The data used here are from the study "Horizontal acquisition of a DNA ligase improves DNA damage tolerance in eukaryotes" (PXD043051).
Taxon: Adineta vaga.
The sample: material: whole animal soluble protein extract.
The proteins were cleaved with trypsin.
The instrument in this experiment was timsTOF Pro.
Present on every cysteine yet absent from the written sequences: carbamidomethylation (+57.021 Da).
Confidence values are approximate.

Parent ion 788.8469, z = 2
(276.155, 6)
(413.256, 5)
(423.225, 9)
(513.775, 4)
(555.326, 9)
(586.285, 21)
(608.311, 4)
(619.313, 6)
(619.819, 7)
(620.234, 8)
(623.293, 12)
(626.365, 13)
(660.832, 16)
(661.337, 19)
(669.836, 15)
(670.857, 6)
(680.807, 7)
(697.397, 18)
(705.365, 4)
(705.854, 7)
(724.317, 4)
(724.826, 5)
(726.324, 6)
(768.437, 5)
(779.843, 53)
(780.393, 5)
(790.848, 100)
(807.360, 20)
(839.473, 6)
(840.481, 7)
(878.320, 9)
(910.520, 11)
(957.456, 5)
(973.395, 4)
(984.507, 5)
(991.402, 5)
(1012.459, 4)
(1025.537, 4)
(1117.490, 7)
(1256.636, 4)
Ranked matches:
1) ESDKCEEIYFEK	secure
Modifications: only the fixed ones
Share of listed intensity explained: 33%
Cleavages seen: 9 of 11
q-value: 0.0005
Neutral mass: 1575.679 Da
Labelled peaks:
276.16 → y_2
423.23 → y_3
586.29 → y_4
957.46 → y_7
1117.49 → y_8
623.29 → y_9^2
680.81 → y_10^2
724.32 → y_11^2
620.23 → b_5
878.32 → b_7
991.40 → b_8
973.40 → b_8-H2O
779.84 → p-H2O^2
724.83 → y_11^2+i